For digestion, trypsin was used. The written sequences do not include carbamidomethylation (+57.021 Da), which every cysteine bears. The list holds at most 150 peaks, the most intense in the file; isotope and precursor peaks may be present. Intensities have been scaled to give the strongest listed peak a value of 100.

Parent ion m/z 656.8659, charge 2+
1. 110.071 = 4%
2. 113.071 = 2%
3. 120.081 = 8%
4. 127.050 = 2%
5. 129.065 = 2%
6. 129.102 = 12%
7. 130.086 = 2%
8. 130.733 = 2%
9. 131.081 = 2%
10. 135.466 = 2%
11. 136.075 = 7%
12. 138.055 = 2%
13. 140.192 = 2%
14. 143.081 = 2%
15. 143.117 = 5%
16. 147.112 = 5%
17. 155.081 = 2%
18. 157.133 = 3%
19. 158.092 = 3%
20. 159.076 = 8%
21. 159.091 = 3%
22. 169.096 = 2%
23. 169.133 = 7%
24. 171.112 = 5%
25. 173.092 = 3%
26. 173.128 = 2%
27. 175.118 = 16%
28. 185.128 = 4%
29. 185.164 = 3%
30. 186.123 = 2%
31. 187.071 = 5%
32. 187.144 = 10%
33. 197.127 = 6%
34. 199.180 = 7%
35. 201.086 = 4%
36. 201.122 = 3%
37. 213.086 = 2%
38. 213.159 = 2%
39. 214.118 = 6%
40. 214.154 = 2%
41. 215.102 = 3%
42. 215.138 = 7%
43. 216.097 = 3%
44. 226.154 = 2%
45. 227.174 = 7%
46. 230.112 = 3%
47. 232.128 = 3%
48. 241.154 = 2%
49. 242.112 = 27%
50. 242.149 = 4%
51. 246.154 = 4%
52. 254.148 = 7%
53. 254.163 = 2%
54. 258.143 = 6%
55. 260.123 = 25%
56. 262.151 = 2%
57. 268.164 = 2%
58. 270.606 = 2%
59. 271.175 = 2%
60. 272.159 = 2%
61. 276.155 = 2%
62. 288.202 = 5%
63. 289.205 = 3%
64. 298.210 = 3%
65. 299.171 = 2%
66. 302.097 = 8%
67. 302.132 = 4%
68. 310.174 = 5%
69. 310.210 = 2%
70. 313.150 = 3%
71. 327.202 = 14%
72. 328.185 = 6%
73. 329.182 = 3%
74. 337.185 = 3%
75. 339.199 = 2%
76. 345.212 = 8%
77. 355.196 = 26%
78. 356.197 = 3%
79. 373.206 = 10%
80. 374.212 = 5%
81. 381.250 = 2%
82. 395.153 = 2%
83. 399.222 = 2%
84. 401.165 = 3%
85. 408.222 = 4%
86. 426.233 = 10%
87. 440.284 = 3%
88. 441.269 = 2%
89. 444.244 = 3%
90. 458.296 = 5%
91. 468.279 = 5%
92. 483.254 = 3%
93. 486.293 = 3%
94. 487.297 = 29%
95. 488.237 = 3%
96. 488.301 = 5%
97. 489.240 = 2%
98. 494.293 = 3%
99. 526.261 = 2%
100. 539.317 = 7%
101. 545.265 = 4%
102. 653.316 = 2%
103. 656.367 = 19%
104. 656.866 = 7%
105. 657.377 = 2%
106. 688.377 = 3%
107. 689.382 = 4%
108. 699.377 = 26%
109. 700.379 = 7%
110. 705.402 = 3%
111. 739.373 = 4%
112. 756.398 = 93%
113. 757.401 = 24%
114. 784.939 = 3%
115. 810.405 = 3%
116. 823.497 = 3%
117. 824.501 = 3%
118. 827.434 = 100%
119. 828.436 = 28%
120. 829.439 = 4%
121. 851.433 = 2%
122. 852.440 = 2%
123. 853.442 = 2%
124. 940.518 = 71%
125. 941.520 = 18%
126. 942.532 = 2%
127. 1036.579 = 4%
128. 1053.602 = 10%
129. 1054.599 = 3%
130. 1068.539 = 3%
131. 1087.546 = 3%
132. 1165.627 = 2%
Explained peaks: AG internal (129.07), a2 (131.08), GP internal (155.08), LA-CO internal (157.13), y1-NH3 (158.09), b2 (159.08), y1 (175.12), LA internal (185.13), TI-CO internal (187.14), TI-H2O internal (197.13), IL-CO internal (199.18), PD internal (213.09), IQ-CO internal (214.15), TI internal (215.14), IL internal (227.17), a3 (232.13), b3-H2O (242.11), IQ internal (242.15), y2 (246.15), GTI-H2O internal (254.15), b3 (260.12), GTI internal (272.16), ILA internal (298.21), LAGP internal (339.20), a4 (345.21), b4-H2O (355.20), b4-H2O isotope (356.20), b4 (373.21), b4 isotope (374.21), a5 (458.30), b5-H2O (468.28), b5 (486.29), y4 (487.30), y4 isotope (488.30), b6-H2O (539.32), parent(2+) (656.87), y6 (699.38), y6 isotope (700.38), y7-NH3 (739.37), y7 (756.40), y7 isotope (757.40), y8-NH3 (810.41), y8 (827.43), y8 isotope (828.44), y8 2nd isotope (829.44), y9 (940.52), y9 isotope (941.52), y10-NH3 (1036.58), y10 (1053.60), y10 isotope (1054.60)
Sequence: TGTILAGPDIQAR
Chance of being right: 99%
Other possibilities: -
Elemental formula: C56H97N17O19 | Theoretical neutral mass: 1311.7147 Da | Precursor error: +2.0 ppm | Explained intensity: 69% | Bond coverage: 9 of 12